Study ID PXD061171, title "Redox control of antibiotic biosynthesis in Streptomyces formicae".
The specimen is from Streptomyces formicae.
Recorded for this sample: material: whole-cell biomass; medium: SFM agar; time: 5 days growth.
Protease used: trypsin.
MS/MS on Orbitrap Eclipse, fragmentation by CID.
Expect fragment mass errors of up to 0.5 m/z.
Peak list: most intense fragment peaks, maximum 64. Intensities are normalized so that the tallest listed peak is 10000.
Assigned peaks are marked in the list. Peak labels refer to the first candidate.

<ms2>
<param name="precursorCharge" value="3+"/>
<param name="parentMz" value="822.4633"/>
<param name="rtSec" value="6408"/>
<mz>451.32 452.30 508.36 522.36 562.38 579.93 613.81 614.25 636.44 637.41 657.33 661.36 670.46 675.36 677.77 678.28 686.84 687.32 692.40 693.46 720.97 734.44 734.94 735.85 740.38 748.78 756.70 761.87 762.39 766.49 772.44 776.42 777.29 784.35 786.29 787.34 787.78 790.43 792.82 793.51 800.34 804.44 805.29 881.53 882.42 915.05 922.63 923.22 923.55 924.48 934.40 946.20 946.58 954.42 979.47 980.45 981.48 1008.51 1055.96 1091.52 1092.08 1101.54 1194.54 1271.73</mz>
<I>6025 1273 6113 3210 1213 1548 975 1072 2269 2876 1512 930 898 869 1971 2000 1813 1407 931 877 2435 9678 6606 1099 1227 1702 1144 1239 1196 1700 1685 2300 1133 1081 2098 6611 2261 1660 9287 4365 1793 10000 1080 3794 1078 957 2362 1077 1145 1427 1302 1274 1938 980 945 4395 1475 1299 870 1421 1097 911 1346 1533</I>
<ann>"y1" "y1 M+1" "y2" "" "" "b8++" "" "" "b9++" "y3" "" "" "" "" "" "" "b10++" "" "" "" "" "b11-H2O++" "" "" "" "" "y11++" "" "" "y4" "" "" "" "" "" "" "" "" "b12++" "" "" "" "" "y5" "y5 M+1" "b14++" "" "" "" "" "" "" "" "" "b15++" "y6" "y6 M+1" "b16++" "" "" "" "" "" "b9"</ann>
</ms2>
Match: [+304.2071]-VPNPLEFGITIVDEEGK[+304.2071]
Probability: 0.99
Matched intensity: 41%
Backbone bonds with an ion: 10 of 16
Residues whose order the peaks leave open: V1-E6, F7-G8